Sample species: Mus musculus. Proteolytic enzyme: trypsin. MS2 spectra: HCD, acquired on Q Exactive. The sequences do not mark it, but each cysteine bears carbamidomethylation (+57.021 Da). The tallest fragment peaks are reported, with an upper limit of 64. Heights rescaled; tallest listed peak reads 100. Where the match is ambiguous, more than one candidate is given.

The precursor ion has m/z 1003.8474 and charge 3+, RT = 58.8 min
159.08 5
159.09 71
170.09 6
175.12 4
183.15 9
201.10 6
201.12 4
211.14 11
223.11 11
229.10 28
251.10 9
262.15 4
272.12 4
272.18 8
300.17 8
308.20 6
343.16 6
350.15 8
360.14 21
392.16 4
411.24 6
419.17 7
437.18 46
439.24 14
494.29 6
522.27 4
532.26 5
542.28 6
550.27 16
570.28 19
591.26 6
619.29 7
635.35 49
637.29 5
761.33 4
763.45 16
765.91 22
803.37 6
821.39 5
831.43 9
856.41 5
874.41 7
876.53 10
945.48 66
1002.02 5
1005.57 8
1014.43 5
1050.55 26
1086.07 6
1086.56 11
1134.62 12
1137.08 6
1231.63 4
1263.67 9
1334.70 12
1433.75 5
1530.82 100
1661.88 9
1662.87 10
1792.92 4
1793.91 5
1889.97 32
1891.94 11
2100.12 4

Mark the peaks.
| m/z | ion |
|---|---|
| 175.12 | y1 +R |
| 262.15 | y2 +S |
| 635.35 | y5 +PYI |
| 763.45 | y6 +K |
| 876.53 | y7 +I |
| 1005.57 | y8 +E |
| 1134.62 | y9 +E |
| 1263.67 | y10 +E |
| 1334.70 | y11 +A |
| 1433.75 | y12 +V |
| 1530.82 | y13 +P |
| 765.91 | y13²⁺ |
| 1661.88 | y14 +M |
| 831.43 | y14²⁺ |
| 1792.92 | y15 +M |
| 1889.97 | y16 +P |
| 945.48 | y16²⁺ |
| 1002.02 | y17²⁺ +L |
| 2100.12 | y18 +P |
| 1050.55 | y18²⁺ |
| 1086.07 | y19²⁺ +A |
| 251.10 | b2 +SY |
| 437.18 | b3 +W |
| 550.27 | b4 +L |
| 637.29 | b5 +S |
| 494.29 | y8-H2O²⁺ |
| 419.17 | b3-H2O |
| 532.26 | b4-H2O |
| 619.29 | b5-H2O |
| 821.39 | b7-H2O |
| 223.11 | a2 |
| 522.27 | a4 |
| 183.15 | internal PL-CO |
| 201.10 | internal PM-CO |
| 201.12 | internal LS |
| 211.14 | internal PL |
| 229.10 | internal PM |
| 272.18 | internal WL-CO |
| 300.17 | internal WL |
| 308.20 | internal PLP |
| 350.15 | internal YW |
| 360.14 | internal PMM |
| 439.24 | internal PLPM |
| 570.28 | internal PLPMM |
| 159.09 | immonium W |

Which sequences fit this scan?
{"SYWLSTTAPLPMMPVAEEEIKPYISR": "99%"}